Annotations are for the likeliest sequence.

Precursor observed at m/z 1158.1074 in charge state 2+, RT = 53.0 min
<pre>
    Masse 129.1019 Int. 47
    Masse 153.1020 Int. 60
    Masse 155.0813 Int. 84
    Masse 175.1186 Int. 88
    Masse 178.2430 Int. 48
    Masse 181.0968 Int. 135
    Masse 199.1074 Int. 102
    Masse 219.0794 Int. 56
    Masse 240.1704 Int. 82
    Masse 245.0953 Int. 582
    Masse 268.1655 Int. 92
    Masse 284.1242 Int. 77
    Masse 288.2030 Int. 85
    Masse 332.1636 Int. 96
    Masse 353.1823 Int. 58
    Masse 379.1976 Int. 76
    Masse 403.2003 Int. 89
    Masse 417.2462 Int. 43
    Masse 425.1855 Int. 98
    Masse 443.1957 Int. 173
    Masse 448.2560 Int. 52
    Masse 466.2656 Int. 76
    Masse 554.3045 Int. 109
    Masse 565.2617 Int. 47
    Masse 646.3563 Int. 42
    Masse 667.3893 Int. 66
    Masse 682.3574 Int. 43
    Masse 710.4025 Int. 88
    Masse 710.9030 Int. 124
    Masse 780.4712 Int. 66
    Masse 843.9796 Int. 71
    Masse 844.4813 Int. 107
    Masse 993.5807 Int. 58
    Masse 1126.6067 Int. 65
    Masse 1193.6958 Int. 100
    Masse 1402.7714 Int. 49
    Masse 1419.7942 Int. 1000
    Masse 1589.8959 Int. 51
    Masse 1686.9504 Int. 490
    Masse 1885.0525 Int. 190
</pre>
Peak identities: {"1419.7942": "y12", "245.0953": "int. PM(+15.99)", "1686.9504": "y15", "1885.0525": "y17", "443.1957": "int. PM(+15.99)PT", "181.0968": "int. PT-H2O", "710.9030": "y12²⁺ M+1", "554.3045": "y4", "844.4813": "y15²⁺ M+1", "199.1074": "int. PT", "1193.6958": "y10", "268.1655": "int. PGI", "175.1186": "y1", "710.4025": "y12²⁺", "288.2030": "y2", "155.0813": "int. PG", "284.1242": "b3", "466.2656": "int. PTPGI", "843.9796": "y15²⁺", "667.3893": "y5", "780.4712": "y6", "993.5807": "y8", "353.1823": "int. PTPG", "1589.8959": "y14", "1402.7714": "y12-NH3", "565.2617": "b6-CH4SO", "417.2462": "y3"}
Peptide: GEPM(+15.99)PTPGIPESLNVLLHELR (confidence 0.99)
PTMs: oxidation on M4
Elemental formula: C102H167N27O32S
Calculated monoisotopic mass: 2314.1991 Da
Mass error: +0.5 ppm
Organism: Prevotella intermedia
Residues whose order the peaks leave open: G1-P3, P5-T6, G8-I9, P10-E11, S12-L13, N14-V15

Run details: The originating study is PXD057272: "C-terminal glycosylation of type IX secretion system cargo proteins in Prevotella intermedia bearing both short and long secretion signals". Sample species: Prevotella intermedia ATCC 25611 = DSM 20706. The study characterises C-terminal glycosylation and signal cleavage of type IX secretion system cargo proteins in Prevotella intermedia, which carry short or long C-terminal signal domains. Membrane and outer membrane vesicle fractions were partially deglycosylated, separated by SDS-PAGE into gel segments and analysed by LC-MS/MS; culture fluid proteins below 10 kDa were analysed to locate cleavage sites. The peptides result from digestion with trypsin. The peptides were measured on Orbitrap Fusion Lumos.